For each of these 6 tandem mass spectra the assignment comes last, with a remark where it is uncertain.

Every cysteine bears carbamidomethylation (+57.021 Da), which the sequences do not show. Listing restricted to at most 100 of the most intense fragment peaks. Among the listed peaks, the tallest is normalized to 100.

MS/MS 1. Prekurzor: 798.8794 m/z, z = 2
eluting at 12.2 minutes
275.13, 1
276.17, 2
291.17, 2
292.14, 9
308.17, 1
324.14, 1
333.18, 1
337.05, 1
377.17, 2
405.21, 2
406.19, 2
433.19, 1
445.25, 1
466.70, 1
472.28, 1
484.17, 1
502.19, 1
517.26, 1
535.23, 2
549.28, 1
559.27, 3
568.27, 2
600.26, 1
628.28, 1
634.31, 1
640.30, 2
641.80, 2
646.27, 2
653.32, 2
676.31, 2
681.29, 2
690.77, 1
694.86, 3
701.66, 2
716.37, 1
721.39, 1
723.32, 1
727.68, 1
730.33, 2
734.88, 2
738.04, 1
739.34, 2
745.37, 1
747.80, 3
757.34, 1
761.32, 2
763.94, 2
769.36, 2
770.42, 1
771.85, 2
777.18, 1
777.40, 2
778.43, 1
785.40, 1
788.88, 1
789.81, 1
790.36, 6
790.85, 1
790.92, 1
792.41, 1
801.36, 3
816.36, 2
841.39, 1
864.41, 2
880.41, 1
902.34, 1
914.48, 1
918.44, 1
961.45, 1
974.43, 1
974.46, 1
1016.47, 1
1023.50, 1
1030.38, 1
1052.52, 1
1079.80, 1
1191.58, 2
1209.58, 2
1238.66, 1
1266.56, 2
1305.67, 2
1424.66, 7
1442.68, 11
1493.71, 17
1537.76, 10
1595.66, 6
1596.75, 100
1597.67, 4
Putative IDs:
1. GPHPSSTVGLEEDSGK: very likely
Error: +1.0 ppm | Backbone bonds with an ion: 5 of 15 | Protein's organism: Mus musculus
Matched peaks:
291.17	y3
292.14	b3
406.19	y4
535.23	y5
646.27	y6-18
653.32	y13(2+)
745.37	b8-18
790.36	precursor-17(2+)
1016.47	y10-18
1191.58	b12
1424.66	y14-18
1442.68	y14

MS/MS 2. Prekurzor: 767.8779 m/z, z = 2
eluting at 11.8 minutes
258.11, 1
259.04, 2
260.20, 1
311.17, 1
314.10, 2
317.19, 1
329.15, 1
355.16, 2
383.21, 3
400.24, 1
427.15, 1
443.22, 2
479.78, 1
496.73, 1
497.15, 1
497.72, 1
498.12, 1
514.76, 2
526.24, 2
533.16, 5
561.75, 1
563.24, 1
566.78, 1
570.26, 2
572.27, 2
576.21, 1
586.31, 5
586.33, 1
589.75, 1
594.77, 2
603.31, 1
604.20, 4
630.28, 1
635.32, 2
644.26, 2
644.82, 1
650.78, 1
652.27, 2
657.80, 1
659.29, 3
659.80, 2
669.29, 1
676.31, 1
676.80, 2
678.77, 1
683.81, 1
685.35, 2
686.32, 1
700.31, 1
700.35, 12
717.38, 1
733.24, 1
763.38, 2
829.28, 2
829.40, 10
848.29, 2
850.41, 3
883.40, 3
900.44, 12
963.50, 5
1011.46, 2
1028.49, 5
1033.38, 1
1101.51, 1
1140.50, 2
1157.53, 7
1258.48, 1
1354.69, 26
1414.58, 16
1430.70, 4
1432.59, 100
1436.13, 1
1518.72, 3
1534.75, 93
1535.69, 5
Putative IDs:
1. KDAQELSQNTCIK: very likely
Error: -2.9 ppm | Backbone bonds with an ion: 6 of 12 | Protein's organism: Mus musculus
Matched peaks:
260.20	y2
443.22	b4
572.27	b5
635.32	y5
685.35	b6
686.32	b12-17(2+)
763.38	y6
850.41	y7
883.40	b8-17
900.44	b8
963.50	y8
1534.75	precursor

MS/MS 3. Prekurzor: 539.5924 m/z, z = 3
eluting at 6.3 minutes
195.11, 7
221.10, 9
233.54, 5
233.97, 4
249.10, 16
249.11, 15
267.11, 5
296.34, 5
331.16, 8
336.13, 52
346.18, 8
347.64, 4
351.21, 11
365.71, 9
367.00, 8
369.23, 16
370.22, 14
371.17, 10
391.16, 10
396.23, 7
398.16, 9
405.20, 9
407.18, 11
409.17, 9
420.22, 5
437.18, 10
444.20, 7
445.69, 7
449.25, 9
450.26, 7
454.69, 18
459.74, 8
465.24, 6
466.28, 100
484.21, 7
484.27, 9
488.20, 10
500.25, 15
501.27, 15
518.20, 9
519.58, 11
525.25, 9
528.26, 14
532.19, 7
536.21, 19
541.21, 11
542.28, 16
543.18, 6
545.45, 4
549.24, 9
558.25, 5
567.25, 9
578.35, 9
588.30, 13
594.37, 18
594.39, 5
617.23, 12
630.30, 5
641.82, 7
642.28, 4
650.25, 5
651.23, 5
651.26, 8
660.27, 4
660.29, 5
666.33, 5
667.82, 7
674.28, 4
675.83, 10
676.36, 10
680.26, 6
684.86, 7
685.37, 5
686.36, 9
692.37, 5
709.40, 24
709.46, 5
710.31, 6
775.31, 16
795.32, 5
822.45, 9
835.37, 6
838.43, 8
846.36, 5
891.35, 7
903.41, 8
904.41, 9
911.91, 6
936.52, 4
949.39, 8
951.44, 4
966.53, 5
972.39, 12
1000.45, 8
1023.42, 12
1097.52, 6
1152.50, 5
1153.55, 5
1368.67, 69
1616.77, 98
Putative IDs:
1. [Gln->pyro-Glu]-QHSAEDKEDKPPPR: near certain
Error: -2.3 ppm | Backbone bonds with an ion: 10 of 13 | Protein's organism: Mus musculus
Matched peaks:
221.10	a2
249.10	b2
336.13	b3
369.23	y3
407.18	b4
445.69	b8-18(2+)
449.25	y4-17
454.69	b8(2+)
466.28	y4
501.27	int(KEDK)
518.20	b5-18
536.21	b5
567.25	b10-18(2+)
594.37	y5
651.23	b6
675.83	y12-18(2+)
692.37	y6-17
709.40	y6
838.43	y7
891.35	b8-17
966.53	y8
1023.42	b9
1368.67	y12
1616.77	precursor

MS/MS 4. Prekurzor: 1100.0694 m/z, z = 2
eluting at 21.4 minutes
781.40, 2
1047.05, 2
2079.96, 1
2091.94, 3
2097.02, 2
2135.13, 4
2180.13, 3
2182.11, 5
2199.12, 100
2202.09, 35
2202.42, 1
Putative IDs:
1. LGHVVM[Oxidation]GNNAVSPYQQVIEK: toss-up
Matched peaks:
2199.12	precursor

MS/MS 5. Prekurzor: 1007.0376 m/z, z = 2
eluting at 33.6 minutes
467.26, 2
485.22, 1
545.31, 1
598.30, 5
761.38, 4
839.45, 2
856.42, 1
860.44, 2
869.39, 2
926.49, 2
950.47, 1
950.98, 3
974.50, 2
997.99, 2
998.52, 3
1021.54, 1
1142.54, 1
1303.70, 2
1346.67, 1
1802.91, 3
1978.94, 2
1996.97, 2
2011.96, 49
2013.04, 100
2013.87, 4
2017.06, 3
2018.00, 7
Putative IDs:
1. LPQQMLQSLNVSEELQR: very likely
Error: +12.2 ppm | Backbone bonds with an ion: 10 of 16 | Protein's organism: Mus musculus
Matched peaks:
467.26	b4
545.31	y4
598.30	b5
761.38	y6
839.45	b7
860.44	y7
926.49	b8
950.47	y16(2+)
974.50	y8
998.52	precursor-17(2+)
1021.54	b9-18
1802.91	y15
2013.04	precursor

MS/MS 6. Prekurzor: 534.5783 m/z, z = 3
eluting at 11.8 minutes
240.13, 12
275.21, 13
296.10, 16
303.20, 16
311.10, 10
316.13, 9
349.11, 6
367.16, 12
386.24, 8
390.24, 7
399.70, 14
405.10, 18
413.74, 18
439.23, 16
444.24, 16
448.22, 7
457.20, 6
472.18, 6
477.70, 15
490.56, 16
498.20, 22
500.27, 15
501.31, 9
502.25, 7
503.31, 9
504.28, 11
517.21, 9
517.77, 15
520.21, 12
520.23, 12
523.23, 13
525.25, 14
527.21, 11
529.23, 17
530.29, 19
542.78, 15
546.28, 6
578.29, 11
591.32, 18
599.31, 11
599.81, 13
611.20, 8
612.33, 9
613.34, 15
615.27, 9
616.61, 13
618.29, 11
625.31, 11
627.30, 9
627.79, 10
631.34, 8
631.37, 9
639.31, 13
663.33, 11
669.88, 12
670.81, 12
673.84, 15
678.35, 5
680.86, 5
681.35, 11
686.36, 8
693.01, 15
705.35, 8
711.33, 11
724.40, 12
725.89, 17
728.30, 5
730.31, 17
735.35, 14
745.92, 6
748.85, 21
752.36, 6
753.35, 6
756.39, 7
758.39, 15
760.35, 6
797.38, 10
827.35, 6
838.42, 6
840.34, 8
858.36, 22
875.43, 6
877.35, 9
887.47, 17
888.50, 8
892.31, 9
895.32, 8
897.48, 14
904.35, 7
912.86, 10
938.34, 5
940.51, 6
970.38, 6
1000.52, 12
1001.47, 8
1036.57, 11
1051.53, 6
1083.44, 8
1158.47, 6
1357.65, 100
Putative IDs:
1. DECYFEKEPEKK: near certain
Error: +3.2 ppm | Backbone bonds with an ion: 7 of 11 | Protein's organism: Mus musculus
Matched peaks:
275.21	y2
386.24	y3-18
444.24	y7(2+)
501.31	y4
517.77	y8(2+)
599.31	y9(2+)
599.81	y9(2+) M+1
612.33	y5-18
670.81	y10-17(2+)
728.30	b11(2+)
735.35	y11-17(2+)
887.47	y7
1357.65	y10

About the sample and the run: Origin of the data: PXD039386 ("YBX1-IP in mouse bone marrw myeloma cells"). The sample under study is from Mus musculus. Cell lysis, YBX1 immunoprecipitation, SDS-PAGE, in-gel reduction (DTT), alkylation (iodoacetamide) and trypsin digestion, peptide extraction with acetonitrile/formic acid; LC-MS/MS on Q Exactive HF. Sample details: material: bone marrow myeloma cells; treatment: immunoprecipitation with anti-YBX1 antibody; extract: YBX1 immunoprecipitate, in-gel trypsin digest. Digestion enzyme: trypsin. How were the spectra acquired? On Q Exactive HF, using CID.